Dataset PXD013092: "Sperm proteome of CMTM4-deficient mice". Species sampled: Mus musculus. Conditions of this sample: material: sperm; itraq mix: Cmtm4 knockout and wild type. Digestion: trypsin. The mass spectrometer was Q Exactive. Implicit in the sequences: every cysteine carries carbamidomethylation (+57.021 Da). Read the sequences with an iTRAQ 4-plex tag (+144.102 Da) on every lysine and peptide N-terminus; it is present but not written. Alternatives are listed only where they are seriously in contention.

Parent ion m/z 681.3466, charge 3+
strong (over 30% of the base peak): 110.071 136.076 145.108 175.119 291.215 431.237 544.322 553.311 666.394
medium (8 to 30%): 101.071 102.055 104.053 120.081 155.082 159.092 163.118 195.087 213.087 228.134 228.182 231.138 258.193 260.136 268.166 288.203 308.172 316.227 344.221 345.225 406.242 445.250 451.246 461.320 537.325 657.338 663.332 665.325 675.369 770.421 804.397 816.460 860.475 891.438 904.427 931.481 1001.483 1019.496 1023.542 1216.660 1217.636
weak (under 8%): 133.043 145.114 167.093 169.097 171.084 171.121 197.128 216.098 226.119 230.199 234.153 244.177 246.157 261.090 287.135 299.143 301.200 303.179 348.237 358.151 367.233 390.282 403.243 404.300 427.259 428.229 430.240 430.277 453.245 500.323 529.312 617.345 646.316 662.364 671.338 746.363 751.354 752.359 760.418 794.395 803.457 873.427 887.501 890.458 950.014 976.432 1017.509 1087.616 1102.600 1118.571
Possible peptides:
  SAQIMESQYGHLFDK 99%
Modifications: only the fixed ones
Mass error: -0.1 ppm
Share of listed intensity explained: 47%
Bond coverage: 12 of 14
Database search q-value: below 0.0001
Protein: MAGUK p55 subfamily member 7 (Mpp7, Q8BVD5)
Residues: 527-541
Observed mass: 2041.018 Da
Order taken from the database: S1-A2, E6-S7
Fragment matches: 291.215 (y1); 406.242 (y2); 553.311 (y3); 666.394 (y4); 803.457 (y5); 860.475 (y6); 1023.542 (y7); 303.179 (b2); 431.237 (b3); 544.322 (b4); 675.369 (b5); 891.438 (b7); 1019.496 (b8); 873.427 (b7-18); 1001.483 (b8-18); 403.243 (a3); 167.093 (int(GH-28)); 195.087 (int(GH)); 216.098 (int(SQ)); 261.090 (int(ME)); 308.172 (int(GHL)); 358.151 (int(YGH)); 101.071 (immonium Q); 102.055 (immonium E); 104.053 (immonium M); 110.071 (immonium H); 120.081 (immonium F); 136.076 (immonium Y); 145.108 (intact tag)